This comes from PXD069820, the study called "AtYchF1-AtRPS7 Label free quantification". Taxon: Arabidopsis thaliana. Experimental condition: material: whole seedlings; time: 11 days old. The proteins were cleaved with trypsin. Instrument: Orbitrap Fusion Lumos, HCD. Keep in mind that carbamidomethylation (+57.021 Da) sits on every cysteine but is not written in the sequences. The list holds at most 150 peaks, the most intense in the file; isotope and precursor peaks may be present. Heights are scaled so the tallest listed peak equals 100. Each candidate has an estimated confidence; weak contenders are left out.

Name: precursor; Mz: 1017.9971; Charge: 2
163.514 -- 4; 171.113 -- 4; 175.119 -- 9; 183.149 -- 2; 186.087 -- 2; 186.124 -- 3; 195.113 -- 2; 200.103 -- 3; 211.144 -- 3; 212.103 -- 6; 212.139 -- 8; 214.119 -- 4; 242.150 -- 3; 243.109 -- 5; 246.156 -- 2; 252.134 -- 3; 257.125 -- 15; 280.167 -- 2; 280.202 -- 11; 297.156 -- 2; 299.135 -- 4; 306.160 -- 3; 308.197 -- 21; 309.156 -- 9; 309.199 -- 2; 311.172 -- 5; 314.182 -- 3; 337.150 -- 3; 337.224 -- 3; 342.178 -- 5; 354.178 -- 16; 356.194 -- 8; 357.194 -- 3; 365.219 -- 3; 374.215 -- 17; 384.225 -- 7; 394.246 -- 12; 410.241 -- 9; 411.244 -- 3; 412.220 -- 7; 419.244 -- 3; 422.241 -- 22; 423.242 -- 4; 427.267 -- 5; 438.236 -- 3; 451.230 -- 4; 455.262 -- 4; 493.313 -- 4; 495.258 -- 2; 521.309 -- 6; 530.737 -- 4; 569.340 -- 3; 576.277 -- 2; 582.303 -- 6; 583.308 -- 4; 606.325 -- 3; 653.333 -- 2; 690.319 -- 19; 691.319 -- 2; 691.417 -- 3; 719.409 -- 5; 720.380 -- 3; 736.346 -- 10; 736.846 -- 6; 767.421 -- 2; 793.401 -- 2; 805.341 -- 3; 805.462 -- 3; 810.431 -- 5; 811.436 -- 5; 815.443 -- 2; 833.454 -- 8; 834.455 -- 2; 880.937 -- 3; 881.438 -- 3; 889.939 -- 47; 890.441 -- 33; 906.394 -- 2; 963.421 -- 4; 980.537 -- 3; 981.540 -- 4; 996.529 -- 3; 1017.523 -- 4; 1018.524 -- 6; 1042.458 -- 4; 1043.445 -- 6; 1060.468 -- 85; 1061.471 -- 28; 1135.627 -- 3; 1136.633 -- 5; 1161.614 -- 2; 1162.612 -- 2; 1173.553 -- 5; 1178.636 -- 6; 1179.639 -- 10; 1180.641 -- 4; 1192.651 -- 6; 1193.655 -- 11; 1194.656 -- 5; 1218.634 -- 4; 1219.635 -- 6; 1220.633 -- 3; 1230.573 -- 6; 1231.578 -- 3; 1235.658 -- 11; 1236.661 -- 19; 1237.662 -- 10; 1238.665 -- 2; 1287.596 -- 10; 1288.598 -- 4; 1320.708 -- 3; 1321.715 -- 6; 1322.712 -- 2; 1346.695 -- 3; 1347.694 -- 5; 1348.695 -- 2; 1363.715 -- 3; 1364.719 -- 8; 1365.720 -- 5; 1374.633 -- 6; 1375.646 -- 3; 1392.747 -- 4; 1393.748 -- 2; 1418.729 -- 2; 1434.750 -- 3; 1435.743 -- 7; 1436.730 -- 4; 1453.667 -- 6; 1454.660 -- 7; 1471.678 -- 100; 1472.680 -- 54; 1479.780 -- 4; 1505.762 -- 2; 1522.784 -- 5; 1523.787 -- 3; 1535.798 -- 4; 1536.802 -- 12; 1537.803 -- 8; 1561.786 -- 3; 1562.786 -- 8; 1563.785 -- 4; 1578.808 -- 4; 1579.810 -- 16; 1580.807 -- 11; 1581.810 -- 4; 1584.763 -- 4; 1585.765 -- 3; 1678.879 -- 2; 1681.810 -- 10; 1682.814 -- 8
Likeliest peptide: [Carbamyl]-VGGPPLPSGGLPGTDNSDQAR
Match confidence: probable, 90%
Elemental formula: C84H135N27O32
Cleavages seen: 18 of 20
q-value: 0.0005
Observed mass: 2033.980 Da
Residues the ladder does not order: V1-G2, S17-D18
Annotated peaks:
171.113	internal GL
175.119	y1
183.149	internal PL-CO
195.113	internal PP
200.103	b2
211.144	internal PL
212.103	internal GGP
246.156	y2
252.134	internal GPP
257.125	b3
299.135	internal PSGG
308.197	internal PPL
309.156	internal GGPP
309.199	internal PPL isotope
354.178	b4
365.219	internal GPPL
374.215	y3
412.220	internal PSGGL
451.230	b5
530.737	y10++
576.277	y5
690.319	y6
691.319	y6 isotope
736.346	y15++
736.846	y15++ isotope
805.341	y7
880.937	y18-H2O++
881.438	y18-H2O++ isotope
889.939	y18++
890.441	y18++ isotope
906.394	y8
963.421	y9
1042.458	y10-H2O
1043.445	y10-NH3
1060.468	y10
1061.471	y10 isotope
1173.553	y11
1230.573	y12
1231.578	y12 isotope
1287.596	y13
1288.598	y13 isotope
1374.633	y14
1375.646	y14 isotope
1453.667	y15-H2O
1454.660	y15-NH3
1471.678	y15
1472.680	y15 isotope
1584.763	y16
1585.765	y16 isotope
1681.810	y17
1682.814	y17 isotope